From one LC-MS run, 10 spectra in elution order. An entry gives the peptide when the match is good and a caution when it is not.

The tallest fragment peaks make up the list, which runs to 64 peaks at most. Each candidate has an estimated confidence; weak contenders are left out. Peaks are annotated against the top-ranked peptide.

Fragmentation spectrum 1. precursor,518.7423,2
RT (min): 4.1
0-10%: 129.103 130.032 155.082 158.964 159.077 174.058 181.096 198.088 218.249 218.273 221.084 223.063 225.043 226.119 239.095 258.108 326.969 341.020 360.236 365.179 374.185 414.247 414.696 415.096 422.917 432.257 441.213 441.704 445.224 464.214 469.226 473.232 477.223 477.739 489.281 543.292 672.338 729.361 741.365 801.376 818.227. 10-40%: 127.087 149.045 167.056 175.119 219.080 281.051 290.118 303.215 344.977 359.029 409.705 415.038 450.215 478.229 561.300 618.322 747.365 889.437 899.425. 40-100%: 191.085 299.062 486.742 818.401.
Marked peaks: 155.08 b2-64, 175.12 y1, 191.09 a2, 219.08 b2, 226.12 b3-64, 290.12 b3, 303.22 y2, 365.18 y5-18^2+, 374.19 y5^2+, 409.71 y6^2+, 414.25 y3-18, 432.26 y3, 445.22 y7^2+, 486.74 precursor-64^2+, 543.29 y4-18, 561.30 y4, 729.36 y5-18, 747.37 y5, 801.38 y6-17, 818.40 y6, 889.44 y7
Sequences that fit:
#1 M(ox)AAE(cam)EEKR - 0.65
#2 M(ox)AAEE(cam)EKR - 0.05
The doubt is over which residue is modified.

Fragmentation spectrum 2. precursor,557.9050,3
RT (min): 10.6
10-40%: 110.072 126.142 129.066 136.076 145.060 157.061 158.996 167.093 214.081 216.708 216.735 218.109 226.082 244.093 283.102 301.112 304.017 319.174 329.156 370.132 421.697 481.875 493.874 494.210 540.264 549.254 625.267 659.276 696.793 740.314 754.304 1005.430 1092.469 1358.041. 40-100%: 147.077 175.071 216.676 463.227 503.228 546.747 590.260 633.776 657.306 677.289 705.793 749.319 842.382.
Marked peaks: 110.07 Imm-H, 136.08 Imm-Y, 145.06 SG internal, 147.08 a2, 157.06 b2-18, 175.07 b2, 244.09 b3-18, 301.11 b4-18, 319.17 y3, 329.16 y6^2+, 421.70 y8^2+, 463.23 y5, 503.23 y9^2+, 546.75 y10^2+, 590.26 y11^2+, 625.27 y12-17^2+, 633.78 y12^2+, 657.31 y6, 677.29 y13^2+, 696.79 y14-18^2+, 740.31 y15-18^2+, 749.32 y15^2+, 842.38 y8, 1092.47 y10
Sequences that fit:
#1 SSSGSSSSYGQH(cam)GSGSR - 0.75

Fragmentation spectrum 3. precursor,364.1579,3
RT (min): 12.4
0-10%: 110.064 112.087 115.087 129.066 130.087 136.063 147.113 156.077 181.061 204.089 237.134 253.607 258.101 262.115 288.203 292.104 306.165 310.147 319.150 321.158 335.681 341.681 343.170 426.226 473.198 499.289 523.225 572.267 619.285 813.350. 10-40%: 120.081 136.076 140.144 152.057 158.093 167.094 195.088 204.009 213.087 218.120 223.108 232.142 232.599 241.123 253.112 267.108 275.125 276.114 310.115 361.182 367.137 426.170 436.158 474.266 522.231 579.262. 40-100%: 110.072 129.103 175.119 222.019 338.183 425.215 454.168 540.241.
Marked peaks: 110.07 Imm-H, 112.09 Imm-R-17, 136.08 Imm-Y, 158.09 y1-17, 167.09 HG-28 internal, 175.12 y1, 195.09 HG internal, 213.09 PD internal, 267.11 b6-18^2+, 276.11 b6^2+, 292.10 b3-18, 310.12 b3, 310.15 y5-18^2+, 319.15 y5^2+, 321.16 y2-17, 338.18 y2, 367.14 b4, 425.22 y3, 426.17 a5, 436.16 b5-18, 454.17 b5, 522.23 y4-18, 540.24 y4, 619.29 y5-18
Sequences that fit:
#1 GDHGSPDSYR - 0.99

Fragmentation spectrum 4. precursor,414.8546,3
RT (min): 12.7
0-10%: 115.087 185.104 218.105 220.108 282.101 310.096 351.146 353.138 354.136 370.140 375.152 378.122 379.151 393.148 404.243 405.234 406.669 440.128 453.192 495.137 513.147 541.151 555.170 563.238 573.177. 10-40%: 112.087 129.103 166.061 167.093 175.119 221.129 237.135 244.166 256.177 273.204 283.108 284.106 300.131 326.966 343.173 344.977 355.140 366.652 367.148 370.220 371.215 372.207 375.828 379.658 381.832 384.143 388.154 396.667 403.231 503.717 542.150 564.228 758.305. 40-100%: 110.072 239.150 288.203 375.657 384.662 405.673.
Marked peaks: 110.07 Imm-H, 129.10 y1-18, 237.14 b2, 244.17 y2, 351.15 y5^2+, 379.66 y6^2+, 381.83 y9^3+, 453.19 y7^2+, 503.72 y8^2+, 563.24 y9-18^2+, 564.23 y4, 758.31 y6
Sequences that fit:
#1 VHTFGHC(cam)C(cam)PK - 0.80

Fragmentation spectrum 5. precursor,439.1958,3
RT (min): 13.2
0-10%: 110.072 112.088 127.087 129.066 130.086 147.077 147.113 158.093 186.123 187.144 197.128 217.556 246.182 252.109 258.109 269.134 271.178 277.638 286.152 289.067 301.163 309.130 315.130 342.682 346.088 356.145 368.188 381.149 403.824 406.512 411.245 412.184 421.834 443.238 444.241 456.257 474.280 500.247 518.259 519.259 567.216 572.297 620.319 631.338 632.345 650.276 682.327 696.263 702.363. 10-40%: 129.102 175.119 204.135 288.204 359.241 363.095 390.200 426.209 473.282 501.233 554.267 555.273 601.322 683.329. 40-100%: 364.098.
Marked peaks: 110.07 Imm-H, 112.09 Imm-R-17, 158.09 y1-17, 175.12 y1, 271.18 y2-17, 288.20 y2, 309.13 b2, 359.24 y3, 456.26 y4-17, 473.28 y4, 567.22 b4, 620.32 y5, 696.26 b5
Sequences that fit:
#1 (cam)-NHEEEM(ox)NALR - 0.40
#2 NHEE(cam)EM(ox)NALR - 0.15
#3 NH(cam)EEEM(ox)NALR - 0.10
The doubt is over which residue is modified.

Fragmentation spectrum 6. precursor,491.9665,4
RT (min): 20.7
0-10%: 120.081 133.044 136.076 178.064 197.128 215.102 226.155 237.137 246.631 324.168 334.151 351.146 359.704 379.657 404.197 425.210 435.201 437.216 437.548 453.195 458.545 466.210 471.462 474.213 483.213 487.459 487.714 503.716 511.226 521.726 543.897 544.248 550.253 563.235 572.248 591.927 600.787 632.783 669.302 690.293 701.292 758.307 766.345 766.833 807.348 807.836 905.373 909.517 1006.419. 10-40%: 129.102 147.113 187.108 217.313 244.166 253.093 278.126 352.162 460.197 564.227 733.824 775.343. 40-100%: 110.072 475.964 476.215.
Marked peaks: 110.07 Imm-H, 120.08 Imm-F, 129.10 y1-18, 133.04 Imm-C(cam), 147.11 y1, 187.11 DV-28 internal, 215.10 DV internal, 226.16 y2-18, 237.14 VH internal, 244.17 y2, 253.09 b2, 324.17 a3, 334.15 b3-18, 351.15 y5^2+, 352.16 b3, 379.66 y6^2+, 404.20 y3, 435.20 b4-64, 453.20 y7^2+, 475.96 precursor-64^4+, 476.22 precursor-64^4+ 13C, 487.46 precursor-18^4+, 487.71 precursor-17^4+, 503.72 y8^2+, 521.73 b9-18^2+, 563.24 y9-18^2+, 564.23 y4, 572.25 y9^2+, 632.78 b11^2+, 701.29 y5, 733.82 y12^2+, 758.31 y6, 775.34 y13-64^2+, 807.35 y13^2+, 905.37 y7, 1006.42 y8
Sequences that fit:
#1 HDVM(ox)AH(ox)VHTFGHC(cam)C(cam)PK - 0.60
#2 HDVM(ox)AHVH(ox)TFGHC(cam)C(cam)PK - 0.10
The doubt is over which residue is modified.

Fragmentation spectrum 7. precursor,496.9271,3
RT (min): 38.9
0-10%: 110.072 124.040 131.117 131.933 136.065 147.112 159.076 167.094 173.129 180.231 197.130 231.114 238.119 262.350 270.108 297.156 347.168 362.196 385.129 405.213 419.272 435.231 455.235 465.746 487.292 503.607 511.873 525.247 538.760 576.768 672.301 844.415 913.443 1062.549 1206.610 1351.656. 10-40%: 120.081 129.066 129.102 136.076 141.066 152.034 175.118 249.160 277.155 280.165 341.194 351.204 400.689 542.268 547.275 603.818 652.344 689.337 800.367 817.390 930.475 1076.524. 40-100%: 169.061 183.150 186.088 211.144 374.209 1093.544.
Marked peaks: 110.07 Imm-H, 120.08 Imm-F, 129.10 y1-18, 136.08 Imm-Y, 147.11 y1, 169.06 b2-17, 183.15 PI-28 internal, 186.09 b2, 211.14 PI internal, 249.16 IY-28 internal, 277.16 IY internal, 341.19 y2, 374.21 PIY internal, 400.69 y6-17^2+, 405.21 YIQ internal, 435.23 y10^3+, 455.24 y3, 465.75 y7^2+, 487.29 PIYI internal, 525.25 y4-17, 538.76 y8-17^2+, 542.27 y4, 547.28 y8^2+, 603.82 y9^2+, 652.34 y10^2+, 689.34 y5, 800.37 y6-17, 817.39 y6, 930.48 y7, 1076.52 y8-17, 1093.54 y8
Sequences that fit:
#1 GQPIYIQFSNH(cam)K - 0.90

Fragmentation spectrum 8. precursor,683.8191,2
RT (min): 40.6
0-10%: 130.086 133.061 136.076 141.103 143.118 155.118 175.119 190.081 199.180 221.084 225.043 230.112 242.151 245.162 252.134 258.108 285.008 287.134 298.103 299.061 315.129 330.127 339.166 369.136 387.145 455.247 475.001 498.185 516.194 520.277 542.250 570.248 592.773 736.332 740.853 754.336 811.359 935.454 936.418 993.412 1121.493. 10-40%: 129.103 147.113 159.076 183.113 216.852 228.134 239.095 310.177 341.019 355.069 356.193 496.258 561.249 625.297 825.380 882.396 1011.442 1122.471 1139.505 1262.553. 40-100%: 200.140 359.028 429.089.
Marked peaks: 129.10 y1-18, 130.09 y1-17, 136.08 Imm-Y, 147.11 y1, 200.14 a2, 228.13 b2, 230.11 E(cam)A-28 internal, 242.15 LQ internal, 258.11 E(cam)A internal, 287.13 QE(cam)-28 internal, 310.18 y2, 315.13 QE(cam) internal, 330.13 AEE internal, 339.17 b3-17, 356.19 b3, 496.26 y3, 516.19 E(cam)AEE internal, 542.25 b4, 561.25 y8-18^2+, 570.25 y8^2+, 625.30 y4, 736.33 y5-18, 754.34 y5, 825.38 y6, 1011.44 y7, 1121.49 y8-18, 1122.47 y8-17, 1139.51 y8
Sequences that fit:
#1 NLQE(cam)AEEWYK - 0.70

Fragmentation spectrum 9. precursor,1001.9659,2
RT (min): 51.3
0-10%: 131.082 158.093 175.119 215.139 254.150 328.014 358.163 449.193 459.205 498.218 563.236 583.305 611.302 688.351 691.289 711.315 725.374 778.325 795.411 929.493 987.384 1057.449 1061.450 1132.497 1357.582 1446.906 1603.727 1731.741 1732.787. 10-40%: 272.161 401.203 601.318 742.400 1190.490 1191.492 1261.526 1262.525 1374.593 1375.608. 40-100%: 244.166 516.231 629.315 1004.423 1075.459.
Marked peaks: 131.08 a1, 158.09 y1-17, 175.12 y1, 244.17 a2, 254.15 b2-18, 272.16 b2, 358.16 LED internal, 401.20 b3, 449.19 y3, 498.22 b4-18, 516.23 b4, 563.24 y4, 601.32 a5, 611.30 b5-18, 629.32 b5, 691.29 y5, 742.40 b6, 778.33 y6, 1004.42 y8, 1057.45 y9-18, 1075.46 y9, 1190.49 y10, 1191.49 y10 13C, 1261.53 y11, 1262.53 y11 13C, 1357.58 y12-17
Sequences that fit:
#1 (cam)-TLEDILADAPESQNNC(cam)R - 0.70

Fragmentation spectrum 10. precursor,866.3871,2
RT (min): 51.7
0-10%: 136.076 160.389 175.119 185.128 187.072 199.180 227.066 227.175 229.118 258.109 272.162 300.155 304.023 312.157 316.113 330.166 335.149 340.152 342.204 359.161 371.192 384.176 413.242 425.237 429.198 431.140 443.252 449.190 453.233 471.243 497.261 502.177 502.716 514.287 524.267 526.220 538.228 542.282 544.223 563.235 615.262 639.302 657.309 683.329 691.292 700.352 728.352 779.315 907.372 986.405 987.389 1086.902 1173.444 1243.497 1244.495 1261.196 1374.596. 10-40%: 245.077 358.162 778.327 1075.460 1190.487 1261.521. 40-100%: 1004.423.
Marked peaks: 175.12 y1, 185.13 LA internal, 187.07 AD internal, 199.18 IL-28 internal, 227.07 b2-18, 227.18 IL internal, 229.12 DI internal, 245.08 b2, 258.11 ADA internal, 300.16 LAD internal, 330.17 a3, 335.15 y2, 340.15 b3-18, 342.20 DIL internal, 358.16 b3, 371.19 LADA internal, 413.24 DILA internal, 443.25 a4, 449.19 y3, 453.23 b4-18, 471.24 b4, 502.72 y8^2+, 514.29 a5, 524.27 b5-18, 538.23 y9^2+, 542.28 b5, 563.24 y4, 639.30 b6-18, 657.31 b6, 691.29 y5, 700.35 a7, 728.35 b7, 778.33 y6, 907.37 y7, 986.41 y8-18, 987.39 y8-17, 1004.42 y8, 1075.46 y9, 1173.44 y10-17, 1190.49 y10, 1243.50 y11-18, 1244.50 y11-17, 1261.52 y11, 1374.60 y12
Sequences that fit:
#1 EDILADAPESQNNC(cam)R - 0.99

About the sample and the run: Sample: Homo sapiens. Proteolytic enzyme: trypsin. Fragmentation by HCD; spectra measured on Q Exactive.